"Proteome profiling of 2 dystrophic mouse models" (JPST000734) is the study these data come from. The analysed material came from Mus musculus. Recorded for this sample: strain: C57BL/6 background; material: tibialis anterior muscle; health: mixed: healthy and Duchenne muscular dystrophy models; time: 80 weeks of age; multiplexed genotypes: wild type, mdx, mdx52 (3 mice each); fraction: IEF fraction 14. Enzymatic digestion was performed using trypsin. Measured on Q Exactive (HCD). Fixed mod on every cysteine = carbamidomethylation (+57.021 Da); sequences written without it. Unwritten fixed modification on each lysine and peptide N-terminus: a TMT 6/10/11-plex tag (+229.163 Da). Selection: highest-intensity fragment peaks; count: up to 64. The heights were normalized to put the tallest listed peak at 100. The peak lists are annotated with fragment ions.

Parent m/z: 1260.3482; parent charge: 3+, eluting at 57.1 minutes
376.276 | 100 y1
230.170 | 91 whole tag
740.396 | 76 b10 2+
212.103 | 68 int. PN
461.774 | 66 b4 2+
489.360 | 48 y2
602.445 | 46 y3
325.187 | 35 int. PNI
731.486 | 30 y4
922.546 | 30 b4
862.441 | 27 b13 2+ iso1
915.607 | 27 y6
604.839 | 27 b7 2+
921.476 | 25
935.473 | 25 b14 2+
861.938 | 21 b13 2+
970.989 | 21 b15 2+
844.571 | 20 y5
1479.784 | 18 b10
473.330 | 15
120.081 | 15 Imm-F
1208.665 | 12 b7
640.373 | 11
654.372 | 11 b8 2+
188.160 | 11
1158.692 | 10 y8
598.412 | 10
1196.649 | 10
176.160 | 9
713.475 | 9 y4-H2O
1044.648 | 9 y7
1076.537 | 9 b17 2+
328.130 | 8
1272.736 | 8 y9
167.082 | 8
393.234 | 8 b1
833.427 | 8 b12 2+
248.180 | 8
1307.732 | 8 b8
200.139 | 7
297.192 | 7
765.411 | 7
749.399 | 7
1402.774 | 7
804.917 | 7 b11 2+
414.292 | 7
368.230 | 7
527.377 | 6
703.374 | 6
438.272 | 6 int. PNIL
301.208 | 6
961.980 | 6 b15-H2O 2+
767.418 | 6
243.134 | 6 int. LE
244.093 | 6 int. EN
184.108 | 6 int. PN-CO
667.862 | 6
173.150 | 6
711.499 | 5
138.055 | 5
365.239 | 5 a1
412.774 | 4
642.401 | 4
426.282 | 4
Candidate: YGKDATNVGDEGGFAPNILENNEALELLK (99%)
Modified residues: only the fixed ones
Molecular formula: C159[13C]12H271N38[15N]3O54
Precursor error: +5.1 ppm
Share of listed intensity explained: 81%
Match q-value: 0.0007
From protein: Beta-enolase (Eno3, P21550)
Order not fixed by the main ion series: G2-D4, A5-N7, G9-D10, P16-N17, I18-E20